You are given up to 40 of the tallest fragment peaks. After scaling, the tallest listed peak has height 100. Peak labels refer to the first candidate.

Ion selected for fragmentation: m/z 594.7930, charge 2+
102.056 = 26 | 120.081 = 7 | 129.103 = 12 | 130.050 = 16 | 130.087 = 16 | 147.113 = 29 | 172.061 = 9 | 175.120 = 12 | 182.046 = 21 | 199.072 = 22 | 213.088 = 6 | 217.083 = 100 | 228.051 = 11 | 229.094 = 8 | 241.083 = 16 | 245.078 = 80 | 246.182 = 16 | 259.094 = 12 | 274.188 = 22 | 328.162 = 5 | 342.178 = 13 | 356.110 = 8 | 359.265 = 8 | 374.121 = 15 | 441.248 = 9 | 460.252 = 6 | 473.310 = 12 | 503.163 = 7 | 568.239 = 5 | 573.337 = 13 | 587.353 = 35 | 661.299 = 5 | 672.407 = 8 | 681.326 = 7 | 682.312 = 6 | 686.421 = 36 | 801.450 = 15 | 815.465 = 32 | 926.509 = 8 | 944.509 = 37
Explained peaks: 147.113: y1, 246.182: y2, 359.265: y3, 473.310: y4, 587.353: y5, 686.421: y6, 815.465: y7, 944.509: y8, 245.078: b2, 374.121: b3, 503.163: b4, 129.103: y1-18, 130.087: y1-17, 228.051: b2-17, 356.110: b3-18, 217.083: a2, 229.094: int. NN, 241.083: int. EE-18, 259.094: int. EE, 328.162: int. VNN, 342.178: int. NNL, 441.248: int. VNNL, 102.056: immonium E
Potential peptides:
1. N(deam)EEEVNNLVK - confident
Chemical formula: C49H81N13O21
Theoretical neutral mass: 1187.5670 Da
Explained intensity: 74%
Bond coverage: 8 of 9
Protein match: Peroxisomal trans-2-enoyl-CoA reductase (PECR, Q9BY49)
Protein positions: 83-92
Organism: Homo sapiens

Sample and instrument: The sample material stems from Homo sapiens. For digestion, trypsin was used. Fragment ions were generated by HCD.